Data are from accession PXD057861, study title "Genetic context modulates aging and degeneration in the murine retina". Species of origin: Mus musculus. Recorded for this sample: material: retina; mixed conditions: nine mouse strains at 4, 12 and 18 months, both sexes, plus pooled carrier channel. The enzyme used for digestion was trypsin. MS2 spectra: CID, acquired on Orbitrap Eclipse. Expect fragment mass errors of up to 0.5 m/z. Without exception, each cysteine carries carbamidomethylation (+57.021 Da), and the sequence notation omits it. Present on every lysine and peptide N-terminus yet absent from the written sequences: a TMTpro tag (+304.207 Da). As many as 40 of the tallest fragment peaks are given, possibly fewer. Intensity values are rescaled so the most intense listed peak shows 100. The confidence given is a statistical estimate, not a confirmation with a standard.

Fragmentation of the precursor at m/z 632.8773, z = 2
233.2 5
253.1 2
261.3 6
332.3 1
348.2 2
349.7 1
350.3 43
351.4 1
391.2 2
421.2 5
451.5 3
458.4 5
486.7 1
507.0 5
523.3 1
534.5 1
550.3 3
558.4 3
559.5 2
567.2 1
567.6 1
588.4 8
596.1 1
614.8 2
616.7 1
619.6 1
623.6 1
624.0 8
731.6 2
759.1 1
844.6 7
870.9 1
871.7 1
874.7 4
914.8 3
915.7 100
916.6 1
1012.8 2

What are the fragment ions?
350.3 y3 +PYA, 421.2 y4 +A, 844.6 b5, 915.7 b6 +A, 1012.8 b7 +P, 588.4 b8^2+ +Y, 624.0 p-H2O^2+, 351.4 y3 M+1, 916.6 b6 M+1

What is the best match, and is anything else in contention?
VVDLLAPYA 99%

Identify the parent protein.
ATP synthase F(1) complex catalytic subunit beta, mitochondrial (Atp5f1b, P56480), residues 189 to 197.

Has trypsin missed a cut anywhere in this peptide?
Zero missed sites.

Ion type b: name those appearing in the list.
b5, b6, b7 and b8.

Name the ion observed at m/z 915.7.
m/z 915.7 is b6: the first 6 residues (VVDLLA), charge 1+.